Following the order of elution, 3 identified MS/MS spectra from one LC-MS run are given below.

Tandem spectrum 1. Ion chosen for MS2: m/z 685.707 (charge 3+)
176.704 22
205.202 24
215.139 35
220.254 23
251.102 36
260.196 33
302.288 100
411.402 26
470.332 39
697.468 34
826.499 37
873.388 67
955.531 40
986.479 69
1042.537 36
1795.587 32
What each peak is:
260.196 y2
470.332 y4
697.468 y6
826.499 y7
955.531 y8
873.388 b7
986.479 b8
Possible sequences: {"ESLREEEILEEINPIIK selected as M+1": 0.90}

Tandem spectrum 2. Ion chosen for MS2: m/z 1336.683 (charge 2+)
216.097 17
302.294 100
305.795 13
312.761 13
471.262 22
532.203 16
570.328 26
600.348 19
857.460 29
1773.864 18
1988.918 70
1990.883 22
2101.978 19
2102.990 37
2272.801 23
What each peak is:
600.348 y5
857.460 y7
1773.864 y15
1988.918 y18
471.262 b5
570.328 b6
216.097 internal-NT
Possible sequences: {"ALNTAVIGASTDSEFSHLAWINTPR selected as M+1": 0.90}

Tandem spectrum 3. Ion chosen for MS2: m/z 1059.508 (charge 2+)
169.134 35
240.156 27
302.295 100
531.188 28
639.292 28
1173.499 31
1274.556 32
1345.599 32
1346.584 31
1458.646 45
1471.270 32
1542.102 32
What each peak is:
639.292 y5
1173.499 y11
1274.556 y12
1345.599 y13
1458.646 y14
Possible sequences: {"EYGPVILATGGYAADFTEDK selected as M+1": 0.90}

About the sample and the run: Organisms in this study: Hordeum vulgare and Rhizopus arrhizus. Experimental condition: treatment: solid-state fermentation with Rhizopus oryzae; material: brewer's spent grain. Protein digestion was performed with trypsin. MS instrument: Q Exactive HF | fragmentation: HCD.